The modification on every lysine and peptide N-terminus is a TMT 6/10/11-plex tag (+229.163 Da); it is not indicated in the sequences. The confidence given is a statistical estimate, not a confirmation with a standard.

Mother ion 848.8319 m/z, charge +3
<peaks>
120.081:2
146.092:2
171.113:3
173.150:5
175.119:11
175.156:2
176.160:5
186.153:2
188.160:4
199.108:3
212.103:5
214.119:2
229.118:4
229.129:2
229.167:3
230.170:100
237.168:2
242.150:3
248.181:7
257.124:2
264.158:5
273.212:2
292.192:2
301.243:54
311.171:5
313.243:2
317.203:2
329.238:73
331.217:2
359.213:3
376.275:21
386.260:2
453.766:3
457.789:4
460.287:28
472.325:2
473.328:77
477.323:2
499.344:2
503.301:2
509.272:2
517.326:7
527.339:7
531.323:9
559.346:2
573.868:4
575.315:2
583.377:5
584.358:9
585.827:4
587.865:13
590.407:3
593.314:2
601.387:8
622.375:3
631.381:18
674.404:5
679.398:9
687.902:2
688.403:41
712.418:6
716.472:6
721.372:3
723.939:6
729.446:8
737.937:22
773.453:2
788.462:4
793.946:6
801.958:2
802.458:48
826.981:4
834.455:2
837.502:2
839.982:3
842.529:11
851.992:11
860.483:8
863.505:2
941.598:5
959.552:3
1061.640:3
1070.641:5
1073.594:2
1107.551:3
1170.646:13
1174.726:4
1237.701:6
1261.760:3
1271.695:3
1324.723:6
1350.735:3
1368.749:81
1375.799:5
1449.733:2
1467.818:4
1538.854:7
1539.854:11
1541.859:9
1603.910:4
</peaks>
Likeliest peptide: EKPTFLSNVEVLQQPK, probability 0.99
Mods: only the fixed ones
Formula: C108[13C]12H197N24[15N]3O32
Theoretical neutral mass: 2543.4932 Da
Explained intensity: 50%
Bonds covered: 14 of 15
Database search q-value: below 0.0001
From protein: Cardiomyopathy-associated protein 5 (CMYA5, A0A3Q2HGQ7)
Position in protein: 2587-2602
Neutral mass: 2543.474 Da
Residues the ladder does not order: P3-T4
Annotated peaks: y1 376.275, y2 473.328, y2++ 237.168, y3 601.387, y4 729.446, y5 842.529, y6 941.598, y7 1070.641, b1 359.213, b2 716.472, b4++ 457.789, b5 1061.640, b5++ 531.323, b6 1174.726, b6++ 587.865, b7 1261.760, b7++ 631.381, b8 1375.799, b8++ 688.403, b9++ 737.937, b10 1603.910, b10++ 802.458, b11++ 851.992, y3-H2O 583.377, y3-NH3 584.358, y4-NH3 712.418, b7-H2O++ 622.375, b8-H2O++ 679.398, b10-NH3++ 793.946, a1 331.217, imm(F) 120.081, intact tag 230.170

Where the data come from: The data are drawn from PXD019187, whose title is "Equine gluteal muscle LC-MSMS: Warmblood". The biological source of the sample is Equus caballus. Proteins were proteolysed with trypsin. For these measurements the instrument was Q Exactive HF.